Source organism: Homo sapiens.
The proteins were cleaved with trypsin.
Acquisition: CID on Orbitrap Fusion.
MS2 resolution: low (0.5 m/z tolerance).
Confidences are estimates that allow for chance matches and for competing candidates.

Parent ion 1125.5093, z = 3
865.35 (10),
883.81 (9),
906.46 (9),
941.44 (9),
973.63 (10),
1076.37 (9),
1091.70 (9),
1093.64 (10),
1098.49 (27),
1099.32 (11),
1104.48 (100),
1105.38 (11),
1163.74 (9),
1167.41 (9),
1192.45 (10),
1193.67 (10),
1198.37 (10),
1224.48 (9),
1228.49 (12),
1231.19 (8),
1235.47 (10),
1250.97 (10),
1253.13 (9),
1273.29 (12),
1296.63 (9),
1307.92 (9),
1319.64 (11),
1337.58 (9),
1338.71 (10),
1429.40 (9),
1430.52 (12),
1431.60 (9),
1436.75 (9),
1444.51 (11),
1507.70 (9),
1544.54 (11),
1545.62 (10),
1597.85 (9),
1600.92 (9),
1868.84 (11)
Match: (tmt)-M(ox)TEEEVEMLVAGHEDSNGC(cam)INYEAFVR, probability 85%
Elemental formula: C139[13C]4H221N36[15N]O51S3
Theoretical neutral mass: 3373.5104 Da
Bond coverage: 9 of 26
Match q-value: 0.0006
From protein: Myosin light polypeptide 6 (MYL6, P60660)
Position in protein: 120-146
Organism: Homo sapiens
Marked peaks:
865.35 → b5
973.63 → b15^2
1093.64 → b7 or b18-18^2
1224.48 → b8
1228.49 → y10
1319.64 → b9-18
1337.58 → b9
1429.40 → y12
1436.75 → b10
1507.70 → b11
1544.54 → y13
1545.62 → y13 isotope
1600.92 → b26^2